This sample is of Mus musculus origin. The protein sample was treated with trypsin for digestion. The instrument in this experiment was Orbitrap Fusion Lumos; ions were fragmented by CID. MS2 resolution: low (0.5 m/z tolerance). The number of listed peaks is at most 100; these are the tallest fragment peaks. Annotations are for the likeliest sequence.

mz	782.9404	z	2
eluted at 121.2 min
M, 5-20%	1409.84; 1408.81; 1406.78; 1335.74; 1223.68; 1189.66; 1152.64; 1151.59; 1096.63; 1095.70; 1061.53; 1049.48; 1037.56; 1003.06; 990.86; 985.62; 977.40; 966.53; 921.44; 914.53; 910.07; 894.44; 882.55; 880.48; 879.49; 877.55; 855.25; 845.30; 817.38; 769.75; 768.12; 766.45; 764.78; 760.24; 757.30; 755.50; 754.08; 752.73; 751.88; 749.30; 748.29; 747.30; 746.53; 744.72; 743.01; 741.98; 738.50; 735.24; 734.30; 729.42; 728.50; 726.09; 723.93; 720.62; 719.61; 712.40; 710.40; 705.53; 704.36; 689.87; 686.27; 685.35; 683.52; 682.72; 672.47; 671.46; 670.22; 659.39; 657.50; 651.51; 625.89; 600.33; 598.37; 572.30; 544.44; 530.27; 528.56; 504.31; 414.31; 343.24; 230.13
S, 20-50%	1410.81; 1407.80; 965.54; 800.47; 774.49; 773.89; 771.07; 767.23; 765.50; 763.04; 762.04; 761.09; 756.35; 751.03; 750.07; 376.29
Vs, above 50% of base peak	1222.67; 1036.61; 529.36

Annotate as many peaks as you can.
376.29,y1 +K[TMT6plex]
504.31,y2 +Q
651.51,y3 +F
765.50,y4 +N
894.44,y5 +E
965.54,y6 +A
1036.61,y7 +A
1151.59,y8 +D
1222.67,y9 +A
343.24,b1 +[TMT6plex]-L
414.31,b2 +A
529.36,b3 +D
600.33,b4 +A
671.46,b5 +A
800.47,b6 +E
914.53,b7 +N
1061.53,b8 +F
1189.66,b9 +Q
877.55,y5-NH3
572.30,a4
773.89,parent-H2O²⁺
530.27,b3 iso1
672.47,b5 iso1
766.45,y4 iso1
966.53,y6 iso1
1037.56,y7 iso1
1152.64,y8 iso1
1223.68,y9 iso1

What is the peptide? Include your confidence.
[TMT6plex]-LADAAENFQK[TMT6plex]
Match probability: 99%

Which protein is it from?
Voltage-dependent calcium channel subunit alpha-2/delta-2 (Cacna2d2, Q6PHS9), residues 140 to 149.

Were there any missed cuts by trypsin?
No, none.